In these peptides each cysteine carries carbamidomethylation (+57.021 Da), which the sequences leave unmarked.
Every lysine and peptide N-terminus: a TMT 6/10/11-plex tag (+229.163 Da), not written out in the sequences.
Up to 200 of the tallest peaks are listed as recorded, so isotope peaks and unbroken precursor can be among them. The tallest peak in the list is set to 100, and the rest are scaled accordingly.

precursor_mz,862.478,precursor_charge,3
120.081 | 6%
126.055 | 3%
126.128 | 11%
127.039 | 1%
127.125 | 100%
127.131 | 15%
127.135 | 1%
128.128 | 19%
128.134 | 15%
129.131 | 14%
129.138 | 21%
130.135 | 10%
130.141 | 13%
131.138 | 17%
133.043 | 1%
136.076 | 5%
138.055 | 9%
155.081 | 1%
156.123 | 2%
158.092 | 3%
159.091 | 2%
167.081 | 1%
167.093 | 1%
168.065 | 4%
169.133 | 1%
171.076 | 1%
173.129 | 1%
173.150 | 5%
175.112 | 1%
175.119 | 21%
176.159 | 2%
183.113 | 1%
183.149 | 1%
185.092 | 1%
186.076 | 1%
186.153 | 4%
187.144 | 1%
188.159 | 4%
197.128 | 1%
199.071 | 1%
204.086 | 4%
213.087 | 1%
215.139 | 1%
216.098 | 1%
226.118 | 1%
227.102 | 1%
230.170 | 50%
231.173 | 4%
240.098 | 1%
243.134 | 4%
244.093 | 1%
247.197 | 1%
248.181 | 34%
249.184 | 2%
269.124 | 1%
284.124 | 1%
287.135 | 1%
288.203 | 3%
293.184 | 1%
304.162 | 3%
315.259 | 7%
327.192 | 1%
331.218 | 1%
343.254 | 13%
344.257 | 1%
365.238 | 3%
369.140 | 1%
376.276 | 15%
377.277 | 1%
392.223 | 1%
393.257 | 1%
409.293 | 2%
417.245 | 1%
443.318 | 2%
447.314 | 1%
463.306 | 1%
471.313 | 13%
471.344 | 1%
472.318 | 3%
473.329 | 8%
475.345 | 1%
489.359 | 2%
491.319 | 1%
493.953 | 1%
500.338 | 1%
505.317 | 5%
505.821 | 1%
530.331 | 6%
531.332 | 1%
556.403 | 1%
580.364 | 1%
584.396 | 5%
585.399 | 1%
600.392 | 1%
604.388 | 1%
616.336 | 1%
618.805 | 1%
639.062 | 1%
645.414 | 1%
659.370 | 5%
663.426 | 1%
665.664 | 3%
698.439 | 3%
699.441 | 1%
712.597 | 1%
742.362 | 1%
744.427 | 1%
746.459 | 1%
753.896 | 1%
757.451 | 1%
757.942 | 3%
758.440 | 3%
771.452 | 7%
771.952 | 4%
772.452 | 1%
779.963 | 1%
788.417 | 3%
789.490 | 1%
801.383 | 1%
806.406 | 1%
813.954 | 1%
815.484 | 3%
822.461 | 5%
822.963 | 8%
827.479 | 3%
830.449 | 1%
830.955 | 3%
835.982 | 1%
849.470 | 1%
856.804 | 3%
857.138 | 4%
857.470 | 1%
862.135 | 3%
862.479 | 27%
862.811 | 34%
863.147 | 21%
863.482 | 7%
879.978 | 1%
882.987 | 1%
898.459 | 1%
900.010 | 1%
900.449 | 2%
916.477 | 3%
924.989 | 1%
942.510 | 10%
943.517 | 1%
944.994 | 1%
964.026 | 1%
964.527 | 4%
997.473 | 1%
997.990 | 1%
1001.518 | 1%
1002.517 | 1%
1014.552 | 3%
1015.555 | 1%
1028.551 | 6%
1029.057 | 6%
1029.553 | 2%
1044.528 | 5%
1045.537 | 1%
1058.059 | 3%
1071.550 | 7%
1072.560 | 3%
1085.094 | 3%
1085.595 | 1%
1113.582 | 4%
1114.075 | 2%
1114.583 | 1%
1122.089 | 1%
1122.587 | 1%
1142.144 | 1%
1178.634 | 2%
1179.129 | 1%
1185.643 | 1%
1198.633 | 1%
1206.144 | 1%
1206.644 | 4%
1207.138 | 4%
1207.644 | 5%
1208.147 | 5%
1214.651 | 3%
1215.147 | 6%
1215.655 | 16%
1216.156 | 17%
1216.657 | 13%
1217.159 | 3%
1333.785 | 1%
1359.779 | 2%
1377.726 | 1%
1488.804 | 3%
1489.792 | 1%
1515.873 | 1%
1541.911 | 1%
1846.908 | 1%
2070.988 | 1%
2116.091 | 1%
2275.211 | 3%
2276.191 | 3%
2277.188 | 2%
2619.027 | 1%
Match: LQLNEDELKQQEELIER
Confidence in the match: 99%
Modifications: only the fixed ones | Calculated mass: 2584.4114 Da | Observed mass: 2584.412 Da | Stretches of unproven order: L8-K9
Fragment ions:
| m/z | ion |
|---|---|
| 175.119 | y1 |
| 304.162 | y2 |
| 417.245 | y3 |
| 530.331 | y4 |
| 659.370 | y5 |
| 788.417 | y6 |
| 916.477 | y7 |
| 1044.528 | y8 |
| 757.942 | y10++ |
| 822.461 | y11++ |
| 879.978 | y12++ |
| 1001.518 | y14++ |
| 1058.059 | y15++ |
| 1122.089 | y16++ |
| 343.254 | b1 |
| 471.313 | b2 |
| 584.396 | b3 |
| 698.439 | b4 |
| 827.479 | b5 |
| 942.510 | b6 |
| 1071.550 | b7 |
| 771.452 | b9++ |
| 964.026 | b12++ |
| 1028.551 | b13++ |
| 1085.094 | b14++ |
| 158.092 | y1-NH3 |
| 287.135 | y2-NH3 |
| 898.459 | y7-H2O |
| 813.954 | y11-NH3++ |
| 1113.582 | y16-NH3++ |
| 315.259 | a1 |
| 443.318 | a2 |
| 556.403 | a3 |
| 856.804 | precursor-NH3+++ |
| 862.479 | precursor+++ |
| 600.392 | ELK internal |
| 230.170 | cleaved tag |
| 126.128 | reporter ion |
| 127.125 | reporter ion |
| 127.131 | reporter ion |
| 127.135 | reporter ion |
| 128.128 | reporter ion |
| 128.134 | reporter ion |
| 129.131 | reporter ion |
| 129.138 | reporter ion |
| 130.135 | reporter ion |
| 130.141 | reporter ion |
| 131.138 | reporter ion |
| 231.173 | cleaved tag 13C |
| 344.257 | b1 13C |
| 472.318 | b2 13C |
| 531.332 | y4 13C |
| 585.399 | b3 13C |
| 699.441 | b4 13C |
| 758.440 | y10++ 13C |
| 771.952 | b9++ 13C |
| 772.452 | b9++ 13C2 |
| 822.963 | y11++ 13C |
| 857.138 | precursor-NH3+++ 13C |
| 857.470 | precursor-NH3+++ 13C2 |
| 862.811 | precursor+++ 13C |
| 863.147 | precursor+++ 13C2 |
| 863.482 | precursor+++ 13C3 |
| 943.517 | b6 13C |
| 1029.057 | b13++ 13C |
| 1029.553 | b13++ 13C2 |
| 1045.537 | y8 13C |
| 1072.560 | b7 13C |
| 1085.595 | b14++ 13C |
| 1114.075 | y16-NH3++ 13C |
| 1114.583 | y16-NH3++ 13C2 |
| 1122.587 | y16++ 13C |

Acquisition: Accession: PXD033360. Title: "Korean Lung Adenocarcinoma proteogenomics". Taxonomy: Homo sapiens. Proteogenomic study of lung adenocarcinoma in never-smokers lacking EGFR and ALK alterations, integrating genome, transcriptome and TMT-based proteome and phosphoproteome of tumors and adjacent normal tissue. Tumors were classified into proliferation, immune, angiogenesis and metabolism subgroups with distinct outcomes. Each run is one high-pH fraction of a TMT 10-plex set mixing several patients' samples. Sample details: material: lung tissue; clinical group: never-smoker lung adenocarcinoma without EGFR or ALK alteration; extract: tryptic peptides, high-pH reversed-phase fraction, global proteome; fraction: 1. Proteins were proteolysed with trypsin. Run on Q Exactive, fragmented with HCD.